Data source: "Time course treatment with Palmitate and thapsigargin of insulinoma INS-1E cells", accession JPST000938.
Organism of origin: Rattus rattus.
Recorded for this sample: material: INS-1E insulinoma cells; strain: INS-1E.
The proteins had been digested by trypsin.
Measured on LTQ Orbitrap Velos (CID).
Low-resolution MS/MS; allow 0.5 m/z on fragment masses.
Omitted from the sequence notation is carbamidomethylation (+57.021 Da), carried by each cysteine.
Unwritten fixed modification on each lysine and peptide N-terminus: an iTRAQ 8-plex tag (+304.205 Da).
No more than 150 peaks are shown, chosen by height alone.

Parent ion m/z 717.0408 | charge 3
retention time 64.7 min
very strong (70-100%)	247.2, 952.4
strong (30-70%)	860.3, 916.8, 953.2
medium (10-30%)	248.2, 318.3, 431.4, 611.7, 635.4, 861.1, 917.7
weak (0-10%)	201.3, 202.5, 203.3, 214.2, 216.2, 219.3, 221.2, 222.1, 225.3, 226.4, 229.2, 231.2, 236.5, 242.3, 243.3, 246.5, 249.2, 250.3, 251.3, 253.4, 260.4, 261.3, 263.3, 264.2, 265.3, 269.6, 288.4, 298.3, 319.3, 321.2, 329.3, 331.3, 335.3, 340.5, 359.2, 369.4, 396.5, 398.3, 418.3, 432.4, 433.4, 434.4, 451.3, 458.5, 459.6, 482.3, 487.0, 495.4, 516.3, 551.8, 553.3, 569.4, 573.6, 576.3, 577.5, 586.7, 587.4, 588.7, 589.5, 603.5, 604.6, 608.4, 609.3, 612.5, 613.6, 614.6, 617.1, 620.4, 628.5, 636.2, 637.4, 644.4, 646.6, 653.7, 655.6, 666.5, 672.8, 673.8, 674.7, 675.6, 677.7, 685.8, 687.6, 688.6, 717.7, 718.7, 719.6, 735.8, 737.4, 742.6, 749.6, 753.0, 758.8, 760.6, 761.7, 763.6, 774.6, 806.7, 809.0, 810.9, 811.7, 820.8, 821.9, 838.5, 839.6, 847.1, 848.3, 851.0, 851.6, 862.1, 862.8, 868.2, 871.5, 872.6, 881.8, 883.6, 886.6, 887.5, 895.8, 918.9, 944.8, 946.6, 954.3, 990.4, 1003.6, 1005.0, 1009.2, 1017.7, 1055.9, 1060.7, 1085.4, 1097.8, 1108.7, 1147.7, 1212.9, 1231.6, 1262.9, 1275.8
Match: SRLEQVEDQDDVIALD
Estimated confidence: 0.70
Close rivals: something unlisted (0.30)
Measured neutral mass: 2148.101 Da
Peak annotations:
y2: 247.2
y3: 318.3
y4: 431.4
b12^2: 860.3
b13^2: 916.8
b14^2: 952.4
y2-H2O: 229.2
y4+i: 432.4